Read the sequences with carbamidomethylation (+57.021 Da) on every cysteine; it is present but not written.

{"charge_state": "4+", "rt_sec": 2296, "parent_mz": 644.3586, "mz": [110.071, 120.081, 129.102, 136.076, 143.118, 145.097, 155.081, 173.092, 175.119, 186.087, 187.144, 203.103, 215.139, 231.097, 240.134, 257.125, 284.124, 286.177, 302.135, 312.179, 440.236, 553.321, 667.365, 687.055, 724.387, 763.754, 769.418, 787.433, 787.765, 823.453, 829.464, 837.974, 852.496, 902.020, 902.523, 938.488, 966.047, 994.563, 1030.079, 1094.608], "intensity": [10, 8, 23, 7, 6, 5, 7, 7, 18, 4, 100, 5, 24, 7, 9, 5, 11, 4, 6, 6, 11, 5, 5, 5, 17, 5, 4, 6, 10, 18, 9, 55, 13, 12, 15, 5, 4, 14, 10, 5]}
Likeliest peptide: TLATEAGQKPSLRGLLDVGNIQHR
Probability correct: 0.99
PTMs: none
Formula: C110H188N36O35
Calculated mass: 2573.4038 Da
Mass error: +0.6 ppm
Explained intensity: 86%
Neutral mass: 2573.405 Da
Order taken from the database: T1-L2, P10-L16
What each peak is:
110.071: immonium H
145.097: int(AT-CO)
155.081: int(AT-H2O)
173.092: int(AT)
175.119: y1
186.087: int(GQ)
187.144: a2
203.103: int(TE-CO)
215.139: b2
231.097: int(TE)
257.125: int(AGQ)
284.124: int(ATE-H2O)
286.177: b3
302.135: int(ATE)
312.179: y2
440.236: y3
553.321: y4
667.365: y5
687.055: y19 3+
724.387: y6
763.754: y21 3+
787.433: y22 3+
787.765: y22 3+ isotope
823.453: y7
829.464: y15-NH3 2+
837.974: y15 2+
902.020: y16 2+
902.523: y16 2+ isotope
938.488: y8
966.047: y17 2+
994.563: y18 2+
1030.079: y19 2+
1094.608: y20 2+

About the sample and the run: The peptide ions were fragmented by HCD. Sample: chemically synthesised peptides.